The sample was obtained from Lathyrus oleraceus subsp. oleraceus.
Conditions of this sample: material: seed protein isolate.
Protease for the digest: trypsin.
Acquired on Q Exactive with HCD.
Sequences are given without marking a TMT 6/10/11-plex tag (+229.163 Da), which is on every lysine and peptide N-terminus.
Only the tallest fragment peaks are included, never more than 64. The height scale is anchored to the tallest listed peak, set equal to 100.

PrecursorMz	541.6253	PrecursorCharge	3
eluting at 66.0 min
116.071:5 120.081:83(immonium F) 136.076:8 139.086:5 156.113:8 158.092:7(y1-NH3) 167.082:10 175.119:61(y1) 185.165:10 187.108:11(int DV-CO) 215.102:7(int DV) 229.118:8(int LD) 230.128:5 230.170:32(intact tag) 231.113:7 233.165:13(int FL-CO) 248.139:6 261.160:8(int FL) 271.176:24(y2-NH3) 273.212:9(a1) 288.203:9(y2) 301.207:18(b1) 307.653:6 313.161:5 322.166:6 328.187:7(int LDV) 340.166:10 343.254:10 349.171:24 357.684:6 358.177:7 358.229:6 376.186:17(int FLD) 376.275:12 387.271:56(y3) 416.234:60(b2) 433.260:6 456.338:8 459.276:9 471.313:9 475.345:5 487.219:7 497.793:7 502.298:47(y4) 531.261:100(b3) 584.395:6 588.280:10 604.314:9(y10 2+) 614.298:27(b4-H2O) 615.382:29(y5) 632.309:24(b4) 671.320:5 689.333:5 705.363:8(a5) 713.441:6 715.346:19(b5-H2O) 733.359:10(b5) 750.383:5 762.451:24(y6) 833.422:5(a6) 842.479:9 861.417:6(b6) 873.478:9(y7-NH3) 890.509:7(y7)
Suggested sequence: ADDTTQFLDVIR
P(correct): 0.99
Not ruled out: none in contention
Modified residues: only the fixed ones
Chemical formula: C68[13C]4H116N17[15N]O24
Precursor error: +1.6 ppm
Share of listed intensity explained: 75%
Bonds covered: 11 of 11
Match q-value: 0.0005
Precursor neutral mass: 1621.854 Da
Order not fixed by the main ion series: none